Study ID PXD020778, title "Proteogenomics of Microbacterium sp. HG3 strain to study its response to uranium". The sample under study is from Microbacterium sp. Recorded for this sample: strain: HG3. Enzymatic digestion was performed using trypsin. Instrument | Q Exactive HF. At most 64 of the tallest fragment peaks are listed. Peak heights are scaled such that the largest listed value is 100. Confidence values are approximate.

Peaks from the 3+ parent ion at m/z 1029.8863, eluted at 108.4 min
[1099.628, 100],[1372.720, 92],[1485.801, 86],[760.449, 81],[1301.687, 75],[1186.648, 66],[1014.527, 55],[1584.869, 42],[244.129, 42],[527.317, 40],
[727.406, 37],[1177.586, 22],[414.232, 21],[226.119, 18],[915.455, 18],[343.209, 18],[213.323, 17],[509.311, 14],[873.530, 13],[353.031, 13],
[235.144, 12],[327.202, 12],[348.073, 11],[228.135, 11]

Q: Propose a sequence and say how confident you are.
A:
* VADKIEAGMVYVNLVLADSPELPFGGVKR, probability 0.99

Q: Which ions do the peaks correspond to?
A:
ion	m/z
y10	1099.628
y13	1372.720
y14	1485.801
y7	760.449
y12	1301.687
y11	1186.648
b10	1014.527
y15	1584.869
int(DK)	244.129
b5	527.317
b7	727.406
b11	1177.586
b4	414.232
b9	915.455
b5-H2O	509.311
y8	873.530
int(VNL)	327.202
int(NL)	228.135

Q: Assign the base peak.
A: The ion y10 accounts for m/z 1099.628: the last 10 residues (PELPFGGVKR), charge 1+.